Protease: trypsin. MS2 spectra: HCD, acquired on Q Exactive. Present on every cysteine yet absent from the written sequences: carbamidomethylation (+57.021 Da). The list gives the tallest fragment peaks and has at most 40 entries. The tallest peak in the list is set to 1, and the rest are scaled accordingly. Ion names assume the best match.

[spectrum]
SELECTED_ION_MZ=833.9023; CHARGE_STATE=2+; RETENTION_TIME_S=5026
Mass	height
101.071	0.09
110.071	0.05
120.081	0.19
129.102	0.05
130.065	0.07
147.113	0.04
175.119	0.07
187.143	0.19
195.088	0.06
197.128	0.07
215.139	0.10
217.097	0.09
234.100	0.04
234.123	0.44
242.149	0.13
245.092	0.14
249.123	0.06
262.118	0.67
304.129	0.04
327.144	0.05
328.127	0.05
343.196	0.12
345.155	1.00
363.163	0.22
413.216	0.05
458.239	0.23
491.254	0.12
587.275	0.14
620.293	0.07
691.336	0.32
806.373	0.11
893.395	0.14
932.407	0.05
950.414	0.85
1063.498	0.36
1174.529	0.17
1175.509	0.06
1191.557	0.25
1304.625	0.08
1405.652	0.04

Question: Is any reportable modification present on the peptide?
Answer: Nope.

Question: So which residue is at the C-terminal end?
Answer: R = arginine.

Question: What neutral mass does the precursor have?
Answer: That works out to 1665.790 Da: (m/z − 1.00728) × 2.

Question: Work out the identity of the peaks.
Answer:
345.155 → b3-H2O
950.414 → y9
262.118 → b2
234.123 → a2
1063.498 → y10
691.336 → y6
1191.557 → y11
458.239 → b4-H2O
363.163 → b3
187.143 → internal TI-CO
120.081 → immonium F
1174.529 → y11-NH3
893.395 → y8
587.275 → b5-NH3
245.092 → b2-NH3
242.149 → internal IQ
343.196 → internal TIQ
491.254 → y4
215.139 → internal TI
101.071 → immonium Q
620.293 → y5
197.128 → internal TI-H2O
175.119 → y1
249.123 → internal FT
932.407 → y9-H2O
1405.652 → b13

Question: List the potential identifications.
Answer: NFTIQLGSDAEQTSR
Confidence in the match: secure, 99%

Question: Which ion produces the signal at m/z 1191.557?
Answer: The signal at m/z 1191.557 corresponds to y11, namely the last 11 residues (QLGSDAEQTSR), charge 1+.

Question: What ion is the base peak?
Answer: The peak at m/z 345.155 is assigned to b3-H2O, which represents the first 3 residues (NFT), charge 1+ after loss of water.